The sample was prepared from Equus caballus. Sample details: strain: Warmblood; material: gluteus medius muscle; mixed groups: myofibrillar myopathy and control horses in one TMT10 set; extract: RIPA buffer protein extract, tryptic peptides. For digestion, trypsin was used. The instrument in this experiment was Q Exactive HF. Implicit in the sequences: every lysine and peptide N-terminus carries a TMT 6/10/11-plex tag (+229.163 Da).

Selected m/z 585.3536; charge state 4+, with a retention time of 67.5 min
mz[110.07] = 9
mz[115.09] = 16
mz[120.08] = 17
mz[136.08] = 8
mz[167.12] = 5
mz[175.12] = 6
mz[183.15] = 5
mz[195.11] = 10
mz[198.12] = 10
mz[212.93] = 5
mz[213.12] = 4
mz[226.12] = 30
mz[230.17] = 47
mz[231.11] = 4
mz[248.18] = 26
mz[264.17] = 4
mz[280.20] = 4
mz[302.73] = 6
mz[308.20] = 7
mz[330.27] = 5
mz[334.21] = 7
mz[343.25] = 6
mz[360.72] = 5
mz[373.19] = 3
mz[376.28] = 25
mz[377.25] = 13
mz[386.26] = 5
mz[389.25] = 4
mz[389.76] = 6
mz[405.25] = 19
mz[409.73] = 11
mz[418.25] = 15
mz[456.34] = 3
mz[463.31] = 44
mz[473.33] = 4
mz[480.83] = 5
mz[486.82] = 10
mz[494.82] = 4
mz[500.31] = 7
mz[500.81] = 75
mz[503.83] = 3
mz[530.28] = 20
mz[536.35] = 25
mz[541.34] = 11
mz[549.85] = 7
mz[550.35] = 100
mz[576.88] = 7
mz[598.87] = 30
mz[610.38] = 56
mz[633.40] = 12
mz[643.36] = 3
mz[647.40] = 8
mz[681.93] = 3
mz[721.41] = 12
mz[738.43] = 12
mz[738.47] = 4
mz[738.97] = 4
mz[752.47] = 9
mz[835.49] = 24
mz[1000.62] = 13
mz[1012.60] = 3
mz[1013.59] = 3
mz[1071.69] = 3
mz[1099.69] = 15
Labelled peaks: 376.28 (y1 +K), 463.31 (y2 +S), 610.38 (y3 +F), 738.43 (y4 +Q), 835.49 (y5 +P), 418.25 (y5++), 530.28 (b3 +GQD), 643.36 (b4 +I), 1000.62 (b5 +K), 500.81 (b5++), 1099.69 (b6 +V), 550.35 (b6++), 598.87 (b7++ +P), 647.40 (b8++ +P), 752.47 (b10++ +PL), 721.41 (y4-NH3), 360.72 (y4-H2O++), 409.73 (y5-NH3++), 541.34 (b6-H2O++), 1071.69 (a6), 167.12 (internal PP-CO), 195.11 (internal PP), 198.12 (internal PQ-CO), 226.12 (internal PQ), 308.20 (internal PPL), 373.19 (internal PQF), 405.25 (internal PPPL), 120.08 (immonium F), 230.17 (whole tag)
Best match: GQDIKVPPPLPQFSK (99%)
Molecular formula: C101[13C]12H183N22[15N]3O27
Calculated mass: 2337.4029 Da
Error: -7.5 ppm
Share of listed intensity explained: 72%
Backbone bonds with an ion: 11 of 14
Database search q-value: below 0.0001
From protein: Creatine kinase S-type, mitochondrial (CKMT2, F6X8T2)
Protein positions: 552-566
Neutral mass: 2337.385 Da